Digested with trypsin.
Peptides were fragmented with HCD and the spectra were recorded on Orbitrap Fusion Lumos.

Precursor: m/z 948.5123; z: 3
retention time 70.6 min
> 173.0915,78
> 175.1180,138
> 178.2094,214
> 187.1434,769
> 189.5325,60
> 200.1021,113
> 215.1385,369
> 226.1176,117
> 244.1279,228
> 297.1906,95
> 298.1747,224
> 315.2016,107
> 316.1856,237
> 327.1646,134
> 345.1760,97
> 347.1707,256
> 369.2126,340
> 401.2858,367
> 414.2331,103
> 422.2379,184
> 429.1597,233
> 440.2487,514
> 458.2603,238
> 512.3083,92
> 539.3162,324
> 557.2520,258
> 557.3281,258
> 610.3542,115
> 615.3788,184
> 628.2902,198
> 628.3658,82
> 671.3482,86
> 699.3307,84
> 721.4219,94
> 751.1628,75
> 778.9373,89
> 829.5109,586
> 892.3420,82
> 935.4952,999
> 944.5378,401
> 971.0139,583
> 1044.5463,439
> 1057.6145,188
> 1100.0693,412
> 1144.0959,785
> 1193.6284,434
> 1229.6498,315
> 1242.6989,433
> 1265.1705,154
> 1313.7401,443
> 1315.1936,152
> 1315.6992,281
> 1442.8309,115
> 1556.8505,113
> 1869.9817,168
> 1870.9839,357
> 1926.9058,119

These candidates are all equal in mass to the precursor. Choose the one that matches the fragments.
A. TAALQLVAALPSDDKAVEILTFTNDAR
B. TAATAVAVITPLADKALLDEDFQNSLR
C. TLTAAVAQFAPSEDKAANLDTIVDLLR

The answer is C, TLTAAVAQFAPSEDKAANLDTIVDLLR. For the b and y ions, the match counts are 3 for A, 4 for B and 23 for C.

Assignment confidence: 99%
Identified fragments: y17²⁺ at 935.4952, y21²⁺ at 1144.0959, a2 at 187.1434, y7 at 829.5109, y18²⁺ at 971.0139, b5-H2O at 440.2487, y12 at 1313.7401, y19²⁺ at 1044.5463, y22²⁺ at 1193.6284, y11 at 1242.6989, y20-NH3²⁺ at 1100.0693, y8 at 944.5378, b2 at 215.1385, y3 at 401.2858, y17 isotope at 1870.9839, b4-H2O at 369.2126, b6-H2O at 539.3162, y25²⁺ isotope at 1315.6992, internal PSEDK at 557.2520, b6 at 557.3281, internal AQF at 347.1707, b5 at 458.2603, b3 at 316.1856, internal PSED at 429.1597, internal DK at 244.1279, b3-H2O at 298.1747, internal PSEDKA at 628.2902, y9 at 1057.6145, y5 at 615.3788, y17 at 1869.9817, y25²⁺ at 1315.1936, y1 at 175.1180, b7-H2O at 610.3542, internal AQ at 200.1021, y14 at 1556.8505, y13²⁺ at 721.4219, y14²⁺ at 778.9373, b7 at 628.3658, internal TA at 173.0915